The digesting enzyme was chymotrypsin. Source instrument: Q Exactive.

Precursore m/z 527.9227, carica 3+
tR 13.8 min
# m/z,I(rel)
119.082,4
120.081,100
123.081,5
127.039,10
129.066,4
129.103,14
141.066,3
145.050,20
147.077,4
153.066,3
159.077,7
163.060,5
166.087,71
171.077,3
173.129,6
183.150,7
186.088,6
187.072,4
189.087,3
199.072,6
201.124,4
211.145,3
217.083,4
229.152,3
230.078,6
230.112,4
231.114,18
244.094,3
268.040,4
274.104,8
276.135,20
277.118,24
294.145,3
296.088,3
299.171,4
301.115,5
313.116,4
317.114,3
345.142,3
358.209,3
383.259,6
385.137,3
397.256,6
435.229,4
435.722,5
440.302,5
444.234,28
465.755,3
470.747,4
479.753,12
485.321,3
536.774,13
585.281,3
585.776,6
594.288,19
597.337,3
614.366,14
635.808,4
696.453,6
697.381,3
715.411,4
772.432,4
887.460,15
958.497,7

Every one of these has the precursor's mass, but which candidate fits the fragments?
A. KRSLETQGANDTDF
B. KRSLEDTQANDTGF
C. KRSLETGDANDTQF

KRSLETGDANDTQF, labeled C. Matched b and y ions stand at 5 for A, 5 for B and 13 for C.

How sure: very high, 99%
Marked peaks: 120.081 imm. F | 141.066 internal TG-H2O | 159.077 internal TG | 166.087 y1 | 173.129 internal SL-CO | 186.088 internal AN | 187.072 internal DA | 189.087 internal DT-CO | 199.072 internal DT-H2O | 201.124 internal SL | 217.083 internal DT | 230.078 internal ND | 230.112 internal TQ | 244.094 internal GDA | 274.104 internal TGD | 276.135 y2-H2O | 277.118 y2-NH3 | 294.145 y2 | 299.171 b5-NH3^2+ | 301.115 internal DAN | 345.142 internal DTQ | 358.209 b6^2+ | 435.229 b8-H2O^2+ | 435.722 b8-NH3^2+ | 444.234 b8^2+ | 470.747 b9-H2O^2+ | 479.753 b9^2+ | 485.321 b4 | 536.774 b10^2+ | 585.281 b11-H2O^2+ | 585.776 b11-NH3^2+ | 594.288 b11^2+ | 597.337 b5-NH3 | 614.366 b5 | 635.808 b12-H2O^2+ | 715.411 b6 | 772.432 b7 | 887.460 b8 | 958.497 b9